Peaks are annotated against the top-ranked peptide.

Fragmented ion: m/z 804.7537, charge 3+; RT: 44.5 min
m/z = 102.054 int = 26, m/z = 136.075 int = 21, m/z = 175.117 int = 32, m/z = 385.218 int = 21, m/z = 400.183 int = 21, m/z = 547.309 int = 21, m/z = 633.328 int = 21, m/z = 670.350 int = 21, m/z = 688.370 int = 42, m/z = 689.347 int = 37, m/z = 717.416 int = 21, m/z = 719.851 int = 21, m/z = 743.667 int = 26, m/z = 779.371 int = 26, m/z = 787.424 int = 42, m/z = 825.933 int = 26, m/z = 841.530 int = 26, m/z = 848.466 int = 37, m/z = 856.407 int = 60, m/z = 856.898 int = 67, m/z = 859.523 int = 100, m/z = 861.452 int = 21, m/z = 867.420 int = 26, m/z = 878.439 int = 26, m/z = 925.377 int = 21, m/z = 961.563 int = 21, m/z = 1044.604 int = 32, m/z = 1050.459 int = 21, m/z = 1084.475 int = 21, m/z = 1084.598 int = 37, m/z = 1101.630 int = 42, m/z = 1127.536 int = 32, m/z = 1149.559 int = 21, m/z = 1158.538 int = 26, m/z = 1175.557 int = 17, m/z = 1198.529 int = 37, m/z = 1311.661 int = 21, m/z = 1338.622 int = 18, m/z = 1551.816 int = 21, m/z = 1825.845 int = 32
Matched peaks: y9 = 859.523, y11 = 1044.604, y12 = 1101.630, b5 = 633.328, b7 = 867.420, b10 = 1198.529, y9-H2O = 841.530, y12-NH3 = 1084.598, b6-NH3 = 779.371, E immonium = 102.054, Y immonium = 136.075
Best hit: LYQVEYAMEAIGNAGTAIGILSK
Chance of being right: 90%
Lower-ranked matches: nothing close
Calculated monoisotopic mass: 2411.2406 Da
Precursor mass error: -0.6 ppm
Intensity explained: 33%
Cleavages seen: 6 of 22
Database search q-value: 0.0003
Observed mass: 2411.239 Da
Order not fixed by the main ion series: L1-E5, Y6-A7, M8-A10, N13-A14, G15-K23

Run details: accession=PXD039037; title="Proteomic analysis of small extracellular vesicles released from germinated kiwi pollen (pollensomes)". Sample from Actinidia chinensis. Recorded for this sample: material: extracellular vesicles from pollen; treatment: germinated pollen; medium: germination medium (10% sucrose, boric acid, calcium nitrate). For digestion, trypsin was used. Data acquired on TripleTOF 6600.